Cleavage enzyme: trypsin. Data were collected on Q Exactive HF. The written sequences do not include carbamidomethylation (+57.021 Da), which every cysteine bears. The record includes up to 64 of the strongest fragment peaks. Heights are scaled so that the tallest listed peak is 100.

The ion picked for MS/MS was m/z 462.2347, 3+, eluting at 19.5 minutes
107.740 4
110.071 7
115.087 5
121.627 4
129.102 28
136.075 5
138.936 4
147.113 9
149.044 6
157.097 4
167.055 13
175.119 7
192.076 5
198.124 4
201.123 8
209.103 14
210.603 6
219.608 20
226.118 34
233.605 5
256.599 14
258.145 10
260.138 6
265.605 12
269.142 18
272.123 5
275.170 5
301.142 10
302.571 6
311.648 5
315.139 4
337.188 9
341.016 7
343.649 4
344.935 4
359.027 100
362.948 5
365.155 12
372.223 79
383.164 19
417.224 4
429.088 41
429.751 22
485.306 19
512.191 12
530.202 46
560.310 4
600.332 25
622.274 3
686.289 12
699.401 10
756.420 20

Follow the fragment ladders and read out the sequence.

Precursor (3+) at m/z 462.2347: neutral mass 1383.682 Da.

The y ions, taken from the C-terminus, build up from water plus a proton (19.018):
y1 147.113: +128.095 = K
y2 275.170: +128.057 = Q
y3 372.223: +97.053 = P
y4 485.306: +113.083 = L/I
y5 600.332: +115.026 = D
y6 699.401: +99.069 = V
y7 756.420: +57.019 = G
Whole peptide (MH+) minus the last y ion: 628.27 = a gap of unknown composition

b series (read from the N-terminus; start 1.007, a proton):
b2 209.103: +208.096 = a gap that could be A + H
b4 383.164: +174.061 = possibly S + S
b5 530.202: +147.038 = M(+15.99)
b 686.289: +156.087 = a gap that could be R, or G + V

From b 530.202, y 756.420 and the neutral mass: 99.07 = V

What the steps support is [208.096 Da][174.061 Da]M(ox)VGVDLPQK; they leave the rest open. L = Leu or Ile.

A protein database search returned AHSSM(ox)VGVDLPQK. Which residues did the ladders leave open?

AH weighs 208.096, for the gap of 208.096.
SS weighs 174.064, for the gap of 174.061.
Calculated mass 1383.682 Da; observed 1383.682 Da.

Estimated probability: 0.99
Ion assignments: y1 = 147.11 | y2 = 275.17 | y3 = 372.22 | y4 = 485.31 | y5 = 600.33 | y6 = 699.40 | y7 = 756.42 | b2 = 209.10 | b4 = 383.16 | b5 = 530.20 | b5++ = 265.61 | b6++ = 315.14 | b7 = 686.29 | b7++ = 343.65 | y1-H2O = 129.10 | y2-NH3 = 258.15 | b4-H2O = 365.16 | b5-H2O = 512.19 | b5-H2O++ = 256.60 | int(VG) = 157.10 | int(PQ-CO) = 198.12 | int(PQ) = 226.12 | int(GVD) = 272.12 | imm H = 110.07